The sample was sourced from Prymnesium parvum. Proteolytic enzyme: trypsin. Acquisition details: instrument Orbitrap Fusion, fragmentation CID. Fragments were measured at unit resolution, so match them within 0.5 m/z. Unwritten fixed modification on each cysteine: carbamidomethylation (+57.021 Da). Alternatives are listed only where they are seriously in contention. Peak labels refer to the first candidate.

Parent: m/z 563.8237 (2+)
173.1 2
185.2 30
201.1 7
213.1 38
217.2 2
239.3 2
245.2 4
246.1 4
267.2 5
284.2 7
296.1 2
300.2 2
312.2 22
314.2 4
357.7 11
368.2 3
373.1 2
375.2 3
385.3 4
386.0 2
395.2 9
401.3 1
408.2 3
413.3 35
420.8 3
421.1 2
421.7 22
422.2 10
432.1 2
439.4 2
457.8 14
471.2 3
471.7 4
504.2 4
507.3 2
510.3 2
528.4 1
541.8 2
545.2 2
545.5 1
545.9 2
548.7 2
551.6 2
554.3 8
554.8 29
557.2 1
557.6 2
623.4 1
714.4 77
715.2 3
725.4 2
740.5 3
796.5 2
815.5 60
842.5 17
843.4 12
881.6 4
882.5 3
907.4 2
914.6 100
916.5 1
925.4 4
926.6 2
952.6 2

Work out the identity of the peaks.
246.1: y2, 375.2: y3, 504.2: y4, 714.4: y6, 357.7: y6²⁺, 815.5: y7, 408.2: y7²⁺, 914.6: y8, 457.8: y8²⁺, 507.3: y9²⁺, 213.1: b2, 312.2: b3, 413.3: b4, 881.6: b8, 395.2: b4-H2O, 185.2: a2, 284.2: a3, 385.3: a4, 554.8: precursor-H2O²⁺, 715.2: y6 M+1, 882.5: b8 M+1

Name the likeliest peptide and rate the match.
{"LVVTPLEEAR": "very strong"}

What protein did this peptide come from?
PH domain-containing protein (AB1Y20_016544, A0AB34IDU8), residues 390 to 399.

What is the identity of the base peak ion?
m/z 914.6 is identified as y8, representing the last 8 residues (VTPLEEAR), charge 1+.